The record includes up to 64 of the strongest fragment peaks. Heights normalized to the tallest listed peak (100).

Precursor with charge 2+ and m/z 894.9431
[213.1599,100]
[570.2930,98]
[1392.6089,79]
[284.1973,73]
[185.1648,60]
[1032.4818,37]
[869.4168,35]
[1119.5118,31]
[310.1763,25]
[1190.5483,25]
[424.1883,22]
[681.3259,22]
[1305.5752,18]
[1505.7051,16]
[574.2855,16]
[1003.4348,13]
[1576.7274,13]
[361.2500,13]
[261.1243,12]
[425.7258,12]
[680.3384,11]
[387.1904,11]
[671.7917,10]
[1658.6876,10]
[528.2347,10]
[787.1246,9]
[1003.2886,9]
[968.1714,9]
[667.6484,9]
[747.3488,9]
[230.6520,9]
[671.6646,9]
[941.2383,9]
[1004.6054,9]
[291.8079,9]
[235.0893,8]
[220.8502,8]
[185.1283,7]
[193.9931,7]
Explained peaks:
int. AI	185.1283
a2	185.1648
b2	213.1599
int. PY	261.1243
b3	284.1973
y2	310.1763
int. AISD	387.1904
int. PYY	424.1883
y4	570.2930
y5-NH3	681.3259
y7	869.4168
y8	1032.4818
y9	1119.5118
y10	1190.5483
y11	1305.5752
y12	1392.6089
y13	1505.7051
y14	1576.7274
Assignment: LVAISDASYGNQPYYK (confidence 70%); or IVAISDASYGNQPYYK (confidence 30%)
The sequence fits with Ile and with Leu.
Neutral mass: 1787.872 Da

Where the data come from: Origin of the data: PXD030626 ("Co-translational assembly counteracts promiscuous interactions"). Sampled organism(s): Saccharomyces cerevisiae. Recorded for this sample: material: affinity pull-down eluate. Cleaved with trypsin. The peptides were measured on Orbitrap Fusion Lumos. The peak lists were processed by MaxQuant, which moves fragments of known charge to their 1+ m/z.